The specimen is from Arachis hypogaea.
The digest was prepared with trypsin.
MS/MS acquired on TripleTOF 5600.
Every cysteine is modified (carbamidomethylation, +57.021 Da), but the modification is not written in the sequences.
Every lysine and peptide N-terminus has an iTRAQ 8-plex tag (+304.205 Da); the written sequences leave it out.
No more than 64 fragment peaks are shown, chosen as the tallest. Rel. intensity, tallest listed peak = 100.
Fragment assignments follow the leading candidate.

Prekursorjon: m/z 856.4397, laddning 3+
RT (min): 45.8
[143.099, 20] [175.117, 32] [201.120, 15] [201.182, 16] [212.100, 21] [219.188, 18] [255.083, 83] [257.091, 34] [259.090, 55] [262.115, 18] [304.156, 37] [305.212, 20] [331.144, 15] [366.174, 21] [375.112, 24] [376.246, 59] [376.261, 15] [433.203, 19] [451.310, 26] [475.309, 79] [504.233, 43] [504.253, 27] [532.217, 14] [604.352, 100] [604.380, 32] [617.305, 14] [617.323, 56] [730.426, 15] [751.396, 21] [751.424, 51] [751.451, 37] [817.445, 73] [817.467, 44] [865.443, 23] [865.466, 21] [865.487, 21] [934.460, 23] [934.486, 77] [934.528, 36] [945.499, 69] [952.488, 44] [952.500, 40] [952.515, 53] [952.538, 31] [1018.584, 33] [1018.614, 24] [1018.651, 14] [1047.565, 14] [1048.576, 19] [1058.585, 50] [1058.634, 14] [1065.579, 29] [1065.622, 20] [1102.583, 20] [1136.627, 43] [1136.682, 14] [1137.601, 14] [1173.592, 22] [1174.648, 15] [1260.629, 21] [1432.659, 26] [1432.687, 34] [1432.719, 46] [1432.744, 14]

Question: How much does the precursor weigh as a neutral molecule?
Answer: By the relation M = (m/z − 1.00728) × 3, M is 2566.297 Da.

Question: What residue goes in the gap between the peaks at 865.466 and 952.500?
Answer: Subtraction gives 87.034, which matches the residue mass of serine (S) (87.032).

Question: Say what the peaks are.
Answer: 175.117 -> y1+, 201.120 -> int SL, 259.090 -> int EE, 262.115 -> int FN, 304.156 -> y2+, 305.212 -> tag ion, 376.246 -> b1+, 433.203 -> y3+, 475.309 -> b2+, 504.233 -> y4+, 604.352 -> b3+, 617.323 -> y5+, 751.424 -> b4+, 817.445 -> y7+, 865.466 -> b5+, 934.486 -> b6-H2O+, 945.499 -> y8+, 952.500 -> b6+, 1047.565 -> b7-H2O+, 1048.576 -> b7-NH3+, 1058.585 -> y9+, 1065.579 -> b7+, 1136.627 -> b8+, 1173.592 -> y10+, 1260.629 -> y11+

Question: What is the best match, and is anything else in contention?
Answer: AVEFNSLANGSDLQSLLAEER
How sure: 0.99

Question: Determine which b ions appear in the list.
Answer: b1, b2, b3, b4, b5, b6, b7 and b8.